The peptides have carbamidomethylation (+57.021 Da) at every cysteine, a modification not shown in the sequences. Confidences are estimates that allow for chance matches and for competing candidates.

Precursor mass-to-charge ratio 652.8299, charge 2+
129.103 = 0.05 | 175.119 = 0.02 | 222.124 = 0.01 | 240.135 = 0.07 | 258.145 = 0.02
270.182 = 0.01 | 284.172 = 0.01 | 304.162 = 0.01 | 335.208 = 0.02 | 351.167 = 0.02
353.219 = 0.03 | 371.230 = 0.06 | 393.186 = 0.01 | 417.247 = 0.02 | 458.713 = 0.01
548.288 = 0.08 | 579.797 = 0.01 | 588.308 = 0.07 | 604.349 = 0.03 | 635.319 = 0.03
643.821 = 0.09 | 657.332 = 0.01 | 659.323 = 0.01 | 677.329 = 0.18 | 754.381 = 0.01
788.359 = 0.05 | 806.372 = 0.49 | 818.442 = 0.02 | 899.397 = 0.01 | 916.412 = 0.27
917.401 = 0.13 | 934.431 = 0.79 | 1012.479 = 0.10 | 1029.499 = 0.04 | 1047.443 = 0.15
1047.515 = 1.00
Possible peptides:
- EKLQEEMLQ(+0.98)R (confidence 99%)
PTMs: deamidation on Q9; Chemical formula: C54H93N15O20S; Theoretical neutral mass: 1303.6442 Da; Precursor mass error: +0.8 ppm; Cleavages seen: 9 of 9; Protein match: Vimentin (VIM, P08670); Residues: 187-196; Organism: Homo sapiens; Neutral mass: 1303.645 Da
Peaks accounted for:
175.119 y1
240.135 b2-H2O
258.145 b2
304.162 y2
353.219 b3-H2O
371.230 b3
417.247 y3
458.713 y7-H2O++
548.288 y4
579.797 y9-NH3++
588.308 y9++
643.821 precursor-H2O++
659.323 y5-H2O
677.329 y5
788.359 y6-H2O
806.372 y6
917.401 y7-NH3
934.431 y7
1029.499 y8-H2O
1047.515 y8

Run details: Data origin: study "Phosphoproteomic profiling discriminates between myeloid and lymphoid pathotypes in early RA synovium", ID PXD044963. Origin (species): Homo sapiens. Protease used: trypsin. Spectra were acquired on Q Exactive.